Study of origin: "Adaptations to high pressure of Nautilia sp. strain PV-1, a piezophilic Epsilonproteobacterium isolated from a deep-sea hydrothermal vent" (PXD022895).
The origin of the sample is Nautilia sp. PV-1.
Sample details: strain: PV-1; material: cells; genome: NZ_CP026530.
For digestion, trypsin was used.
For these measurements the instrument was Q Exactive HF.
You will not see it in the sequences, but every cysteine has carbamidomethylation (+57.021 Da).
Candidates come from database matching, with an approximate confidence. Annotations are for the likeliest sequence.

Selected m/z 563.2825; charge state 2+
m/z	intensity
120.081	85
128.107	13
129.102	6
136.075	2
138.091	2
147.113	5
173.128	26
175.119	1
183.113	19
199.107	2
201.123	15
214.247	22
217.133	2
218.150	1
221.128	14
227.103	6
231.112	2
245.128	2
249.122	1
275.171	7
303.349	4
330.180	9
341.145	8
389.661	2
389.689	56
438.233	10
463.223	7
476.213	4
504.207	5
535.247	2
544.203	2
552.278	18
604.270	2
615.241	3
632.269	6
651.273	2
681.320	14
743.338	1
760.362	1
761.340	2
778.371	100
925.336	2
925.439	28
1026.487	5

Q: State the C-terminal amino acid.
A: K, lysine.

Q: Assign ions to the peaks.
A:
m/z 778.371: y7
m/z 120.081: Imm-F
m/z 389.689: y7++
m/z 925.439: y8
m/z 173.128: a2
m/z 183.113: b2-H2O
m/z 552.278: y5
m/z 201.123: b2
m/z 681.320: y6
m/z 221.128: internal TF-CO
m/z 438.233: y4
m/z 330.180: b3-H2O
m/z 341.145: internal PEN
m/z 463.223: y8++
m/z 275.171: y3
m/z 227.103: internal PE
m/z 129.102: y1-H2O
m/z 632.269: internal PENYGA
m/z 147.113: y1
m/z 1026.487: y9
m/z 504.207: internal PENY
m/z 136.075: Imm-Y
m/z 761.340: y7-NH3
m/z 535.247: y5-NH3
m/z 199.107: internal PE-CO
m/z 217.133: internal FP-CO
m/z 245.128: internal FP
m/z 231.112: internal TF-H2O
m/z 760.362: y7-H2O
m/z 249.122: internal TF
m/z 218.150: y2

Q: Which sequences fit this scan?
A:
1) VTFPENYGAK: 0.99

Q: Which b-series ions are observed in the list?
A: b2.